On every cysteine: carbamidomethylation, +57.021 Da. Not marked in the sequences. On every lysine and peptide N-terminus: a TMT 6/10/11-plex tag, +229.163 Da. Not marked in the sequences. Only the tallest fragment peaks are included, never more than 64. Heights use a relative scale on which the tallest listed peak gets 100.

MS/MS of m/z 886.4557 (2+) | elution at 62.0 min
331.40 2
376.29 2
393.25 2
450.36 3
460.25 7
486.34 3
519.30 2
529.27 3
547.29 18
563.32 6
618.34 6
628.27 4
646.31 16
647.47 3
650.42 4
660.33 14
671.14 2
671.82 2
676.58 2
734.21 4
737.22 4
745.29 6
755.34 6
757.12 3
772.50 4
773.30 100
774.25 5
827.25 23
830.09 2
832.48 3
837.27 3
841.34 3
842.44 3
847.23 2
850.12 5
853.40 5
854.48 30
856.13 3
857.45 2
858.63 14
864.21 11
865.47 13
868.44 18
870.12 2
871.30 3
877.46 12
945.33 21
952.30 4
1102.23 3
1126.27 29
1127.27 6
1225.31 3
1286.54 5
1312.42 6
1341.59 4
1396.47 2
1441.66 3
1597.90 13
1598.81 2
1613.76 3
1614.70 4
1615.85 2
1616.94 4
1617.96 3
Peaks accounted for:
1126.27 → y10
827.25 → y7
945.33 → b7
547.29 → b3
646.31 → b4
1597.90 → b13
877.46 → parent-H2O++
460.25 → b2
1312.42 → y12
1127.27 → y10 13C
618.34 → a4
1286.54 → b10
628.27 → b4-H2O
647.47 → b4 13C
486.34 → y4
529.27 → b3-H2O
1441.66 → y13
1598.81 → b13 13C
519.30 → a3
Proposed peptides:
#1 TESVPSDINNPVDR: 99%
Mods: only the fixed ones
Formula: C71[13C]4H123N20[15N]O28
Theoretical neutral mass: 1770.8951 Da
Intensity explained: 36%
Cleavages seen: 7 of 13
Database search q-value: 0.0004
From protein: Kinase suppressor of Ras 1 (KSR1, Q8IVT5)
Position in protein: 404-417
Observed mass: 1770.897 Da
Stretches of unproven order: P5-D7, I8-N10, P11-D13

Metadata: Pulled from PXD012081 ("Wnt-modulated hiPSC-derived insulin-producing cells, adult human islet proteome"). The sample analysed here came from Homo sapiens. The sample: run type: fraction series; material: hiPSC-derived pancreatic endocrine cells and adult pancreatic islets (mixed in TMT pool); extract: basic pH reversed-phase peptide fraction. The protein sample was treated with trypsin for digestion. Instrument = Orbitrap Fusion; fragmentation = CID. Low-resolution MS/MS; allow 0.5 m/z on fragment masses.